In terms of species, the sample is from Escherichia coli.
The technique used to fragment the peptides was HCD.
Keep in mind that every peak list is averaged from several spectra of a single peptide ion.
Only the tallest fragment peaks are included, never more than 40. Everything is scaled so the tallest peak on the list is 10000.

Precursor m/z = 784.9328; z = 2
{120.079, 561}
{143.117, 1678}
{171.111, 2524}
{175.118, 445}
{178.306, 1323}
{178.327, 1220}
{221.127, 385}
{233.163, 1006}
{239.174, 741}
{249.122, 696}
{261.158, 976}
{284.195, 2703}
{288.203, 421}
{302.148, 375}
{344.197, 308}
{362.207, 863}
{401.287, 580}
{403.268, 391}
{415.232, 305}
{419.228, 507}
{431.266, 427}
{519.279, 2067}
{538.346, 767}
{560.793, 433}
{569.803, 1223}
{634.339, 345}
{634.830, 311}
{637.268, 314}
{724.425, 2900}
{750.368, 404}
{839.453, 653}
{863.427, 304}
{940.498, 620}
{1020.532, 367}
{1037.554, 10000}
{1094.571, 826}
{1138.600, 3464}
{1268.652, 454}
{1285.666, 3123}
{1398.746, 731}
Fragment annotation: [(1037.554, "y8"), (1138.600, "y9"), (1285.666, "y10"), (724.425, "y5"), (284.195, "b3"), (171.111, "b2"), (519.279, "y8^2"), (143.117, "a2"), (569.803, "y9^2"), (233.163, "internal IF-28"), (261.158, "internal IF"), (362.207, "internal IFT"), (538.346, "y4"), (1398.746, "y11"), (249.122, "internal FT"), (839.453, "y6"), (940.498, "y7"), (401.287, "y3"), (120.079, "immonium F"), (1268.652, "y10-17"), (175.118, "y1"), (560.793, "y9-18^2"), (431.266, "b4"), (288.203, "y2"), (403.268, "a4"), (221.127, "internal FT-28"), (1020.532, "y8-17"), (634.339, "y10-18^2"), (637.268, "internal PTDWH"), (634.830, "y10-17^2"), (344.197, "internal IFT-18")]
Rank 1: AVIFTPTDWHLLR
Match probability: 99%
Molecular formula: C75H113N19O18
Theoretical neutral mass: 1567.8511 Da
Explained intensity: 87%
Bond coverage: 11 of 12
Source protein: Universal stress protein E (uspE, P0AAC0)
Residues the ladder does not order: A1-V2